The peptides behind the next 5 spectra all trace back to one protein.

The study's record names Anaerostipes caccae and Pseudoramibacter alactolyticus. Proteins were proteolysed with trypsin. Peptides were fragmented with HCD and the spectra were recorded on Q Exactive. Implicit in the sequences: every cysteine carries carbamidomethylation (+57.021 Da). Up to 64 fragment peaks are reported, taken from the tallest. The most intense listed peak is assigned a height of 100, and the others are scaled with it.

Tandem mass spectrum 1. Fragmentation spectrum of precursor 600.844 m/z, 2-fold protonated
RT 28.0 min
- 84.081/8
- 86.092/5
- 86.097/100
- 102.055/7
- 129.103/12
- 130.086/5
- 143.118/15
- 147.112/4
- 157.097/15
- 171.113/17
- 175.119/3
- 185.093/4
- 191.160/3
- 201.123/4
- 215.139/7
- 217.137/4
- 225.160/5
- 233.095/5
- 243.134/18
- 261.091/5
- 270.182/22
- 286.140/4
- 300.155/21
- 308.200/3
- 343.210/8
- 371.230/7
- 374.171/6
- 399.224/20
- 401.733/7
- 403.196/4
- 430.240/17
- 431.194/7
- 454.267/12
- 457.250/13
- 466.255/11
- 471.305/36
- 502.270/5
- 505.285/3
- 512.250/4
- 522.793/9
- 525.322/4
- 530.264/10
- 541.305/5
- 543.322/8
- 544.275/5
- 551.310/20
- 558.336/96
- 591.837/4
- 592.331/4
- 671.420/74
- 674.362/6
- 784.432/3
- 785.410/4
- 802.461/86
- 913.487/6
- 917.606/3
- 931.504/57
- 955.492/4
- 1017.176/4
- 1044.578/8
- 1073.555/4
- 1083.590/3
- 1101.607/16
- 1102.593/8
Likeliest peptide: VGLEMLSPARK
Assignment confidence: 99%
Labelled peaks: 84.081 = imm. K-NH3; 86.097 = imm. L/I; 102.055 = imm. E; 129.103 = a2; 130.086 = y1-NH3; 143.118 = internal GL-CO; 147.112 = y1; 157.097 = b2; 171.113 = internal GL; 185.093 = internal SP; 201.123 = internal LS; 215.139 = internal LE-CO; 233.095 = internal EM-CO; 243.134 = internal LE; 261.091 = internal EM; 270.182 = b3; 300.155 = internal GLE; 371.230 = a4; 374.171 = internal LEM; 399.224 = b4; 401.733 = y7(2+); 431.194 = internal GLEM; 457.250 = y8-H2O(2+); 466.255 = y8(2+); 471.305 = y4; 502.270 = a5; 512.250 = b5-H2O; 522.793 = y9(2+); 530.264 = b5; 541.305 = y5-NH3; 551.310 = y10(2+); 558.336 = y5; 591.837 = precursor-H2O(2+); 592.331 = precursor-NH3(2+); 671.420 = y6; 802.461 = y7; 913.487 = y8-H2O; 931.504 = y8; 1044.578 = y9; 1083.590 = y10-H2O; 1101.607 = y10

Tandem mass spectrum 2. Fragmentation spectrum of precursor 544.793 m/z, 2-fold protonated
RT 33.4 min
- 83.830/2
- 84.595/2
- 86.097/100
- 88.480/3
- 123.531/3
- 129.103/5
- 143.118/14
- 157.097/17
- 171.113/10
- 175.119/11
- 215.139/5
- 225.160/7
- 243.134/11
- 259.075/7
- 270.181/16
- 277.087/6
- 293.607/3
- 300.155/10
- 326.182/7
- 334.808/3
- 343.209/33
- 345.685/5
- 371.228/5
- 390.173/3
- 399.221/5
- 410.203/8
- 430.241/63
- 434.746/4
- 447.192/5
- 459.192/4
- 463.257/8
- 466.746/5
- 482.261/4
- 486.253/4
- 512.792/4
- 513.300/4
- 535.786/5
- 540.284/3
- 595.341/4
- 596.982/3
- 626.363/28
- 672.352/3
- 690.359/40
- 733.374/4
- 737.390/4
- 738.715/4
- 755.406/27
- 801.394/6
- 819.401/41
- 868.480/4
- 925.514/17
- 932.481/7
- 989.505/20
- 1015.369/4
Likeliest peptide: VGLEM(ox)LSPAR
Assignment confidence: 99%
Labelled peaks: 86.097 = imm. L/I; 129.103 = a2; 143.118 = internal GL-CO; 157.097 = b2; 171.113 = internal GL; 175.119 = y1; 215.139 = internal LE-CO; 243.134 = internal LE; 259.075 = internal EM(ox)-H2O; 270.181 = b3; 277.087 = internal EM(ox); 300.155 = internal GLE; 326.182 = y3-NH3; 343.209 = y3; 345.685 = y6(2+); 371.228 = a4; 399.221 = b4; 410.203 = y7(2+); 430.241 = y4; 434.746 = y8-CH4SO(2+); 447.192 = internal GLEM(ox); 466.746 = y8(2+); 482.261 = b5-CH4SO; 486.253 = y9-H2O(2+); 512.792 = precursor-CH4SO(2+); 535.786 = precursor-H2O(2+); 595.341 = b6-CH4SO; 626.363 = y6-CH4SO; 672.352 = y6-H2O; 690.359 = y6; 755.406 = y7-CH4SO; 801.394 = y7-H2O; 819.401 = y7; 925.514 = y9-CH4SO; 932.481 = y8; 989.505 = y9

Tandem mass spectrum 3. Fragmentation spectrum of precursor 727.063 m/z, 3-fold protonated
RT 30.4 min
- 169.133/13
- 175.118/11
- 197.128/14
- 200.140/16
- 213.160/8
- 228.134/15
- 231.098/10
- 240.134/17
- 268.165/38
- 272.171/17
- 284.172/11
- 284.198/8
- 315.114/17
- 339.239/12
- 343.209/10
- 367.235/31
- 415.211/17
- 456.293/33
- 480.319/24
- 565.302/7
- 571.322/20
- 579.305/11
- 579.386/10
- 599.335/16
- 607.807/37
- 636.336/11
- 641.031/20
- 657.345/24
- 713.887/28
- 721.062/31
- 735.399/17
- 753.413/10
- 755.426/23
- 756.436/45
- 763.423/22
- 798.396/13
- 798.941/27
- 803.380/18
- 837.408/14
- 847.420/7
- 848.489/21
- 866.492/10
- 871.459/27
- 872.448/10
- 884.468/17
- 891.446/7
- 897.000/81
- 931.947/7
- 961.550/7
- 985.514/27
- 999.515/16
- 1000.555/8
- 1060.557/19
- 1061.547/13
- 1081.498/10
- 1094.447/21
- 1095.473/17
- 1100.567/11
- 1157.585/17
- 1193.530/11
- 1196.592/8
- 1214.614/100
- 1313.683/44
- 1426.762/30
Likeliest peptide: EEKPVAVLVGGTQDGKDLAPR
Assignment confidence: 99%
Labelled peaks: 169.133 = internal PV-CO; 175.118 = y1; 197.128 = internal PV; 213.160 = internal VL; 231.098 = a2; 268.165 = internal PVA; 272.171 = y2; 284.198 = internal AVL; 343.209 = y3; 367.235 = internal PVAV; 456.293 = y4; 480.319 = internal PVAVL; 565.302 = b5-H2O; 571.322 = y5; 579.305 = y11(2+); 579.386 = internal PVAVLV; 607.807 = y12(2+); 636.336 = b6-H2O; 641.031 = y19(3+); 657.345 = y13(2+); 713.887 = y14(2+); 721.062 = precursor-H2O(3+); 735.399 = b7-H2O; 753.413 = b7; 756.436 = y7; 763.423 = y15(2+); 798.941 = y16(2+); 866.492 = b8; 871.459 = y8; 897.000 = y18(2+); 999.515 = y9; 1100.567 = y10; 1157.585 = y11; 1196.592 = y12-H2O; 1214.614 = y12; 1313.683 = y13; 1426.762 = y14

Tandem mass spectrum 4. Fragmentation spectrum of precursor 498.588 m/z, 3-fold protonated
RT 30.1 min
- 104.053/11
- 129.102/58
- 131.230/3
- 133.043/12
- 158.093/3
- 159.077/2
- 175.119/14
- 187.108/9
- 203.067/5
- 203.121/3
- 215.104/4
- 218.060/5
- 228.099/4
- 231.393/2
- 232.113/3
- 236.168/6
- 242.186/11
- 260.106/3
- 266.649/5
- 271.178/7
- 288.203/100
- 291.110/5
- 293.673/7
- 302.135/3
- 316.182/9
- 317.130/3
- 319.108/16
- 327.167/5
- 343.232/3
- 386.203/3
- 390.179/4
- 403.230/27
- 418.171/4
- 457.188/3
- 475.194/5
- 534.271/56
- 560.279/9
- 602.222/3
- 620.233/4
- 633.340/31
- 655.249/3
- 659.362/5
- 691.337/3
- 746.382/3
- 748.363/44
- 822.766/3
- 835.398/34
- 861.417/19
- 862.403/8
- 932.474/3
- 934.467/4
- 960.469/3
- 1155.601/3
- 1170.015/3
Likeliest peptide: LKTGCVSDVMDLR
Assignment confidence: 98%
Labelled peaks: 104.053 = imm. M; 133.043 = imm. C(cam); 158.093 = y1-NH3; 159.077 = internal TG; 175.119 = y1; 187.108 = internal VS; 203.067 = internal SD; 215.104 = internal DV; 218.060 = internal GC; 232.113 = internal CV-CO; 242.186 = b2; 260.106 = internal CV; 271.178 = y2-NH3; 288.203 = y2; 302.135 = internal VSD; 317.130 = internal GCV; 319.108 = internal TGC; 343.232 = b3; 386.203 = y3-NH3; 403.230 = y3; 534.271 = y4; 560.279 = b5; 633.340 = y5; 659.362 = b6; 746.382 = b7; 748.363 = y6; 835.398 = y7; 861.417 = b8; 934.467 = y8; 960.469 = b9

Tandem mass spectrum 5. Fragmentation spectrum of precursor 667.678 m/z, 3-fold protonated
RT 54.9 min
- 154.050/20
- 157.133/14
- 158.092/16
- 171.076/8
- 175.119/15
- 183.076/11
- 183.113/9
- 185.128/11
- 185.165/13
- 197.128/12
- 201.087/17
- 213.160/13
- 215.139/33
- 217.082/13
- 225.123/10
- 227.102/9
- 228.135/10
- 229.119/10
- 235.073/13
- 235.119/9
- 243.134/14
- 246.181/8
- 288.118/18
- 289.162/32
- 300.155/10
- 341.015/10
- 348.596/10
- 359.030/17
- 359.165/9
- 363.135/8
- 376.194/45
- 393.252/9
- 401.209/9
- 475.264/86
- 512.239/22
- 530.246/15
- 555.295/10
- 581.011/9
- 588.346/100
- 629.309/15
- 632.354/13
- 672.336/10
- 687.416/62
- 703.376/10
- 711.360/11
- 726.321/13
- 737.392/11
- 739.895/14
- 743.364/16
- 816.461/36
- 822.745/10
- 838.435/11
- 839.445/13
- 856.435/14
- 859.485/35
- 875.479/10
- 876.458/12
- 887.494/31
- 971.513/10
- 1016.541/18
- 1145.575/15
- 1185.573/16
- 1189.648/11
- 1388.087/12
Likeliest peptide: EISEAVNLEEAEVIVSGGR
Assignment confidence: 99%
Labelled peaks: 158.092 = y1-NH3; 175.119 = y1; 183.076 = internal EA-H2O; 185.165 = internal VI-CO; 201.087 = internal EA; 213.160 = internal VI; 215.139 = a2; 217.082 = internal SE; 225.123 = b2-H2O; 228.135 = internal NL; 229.119 = internal EV; 243.134 = b2; 288.118 = internal SEA; 289.162 = y3; 300.155 = internal EAV; 359.165 = y4-NH3; 376.194 = y4; 475.264 = y5; 512.239 = b5-H2O; 530.246 = b5; 588.346 = y6; 629.309 = b6; 687.416 = y7; 726.321 = b7-NH3; 743.364 = b7; 816.461 = y8; 838.435 = b8-H2O; 856.435 = b8; 887.494 = y9; 1016.541 = y10; 1145.575 = y11; 1185.573 = b11

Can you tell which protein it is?
Electron transfer flavoprotein FAD-binding domain protein (etfA, B0MCQ6, Anaerostipes caccae).

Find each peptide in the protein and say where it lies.
VGLEMLSPAR (33-42), VGLEMLSPARK (33-43), EEKPVAVLVGGTQDGKDLAPR (102-122), LKTGCVSDVMDLR (127-139), EISEAVNLEEAEVIVSGGR (210-228).

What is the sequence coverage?
covered=64; length=342 residues; coverage=19%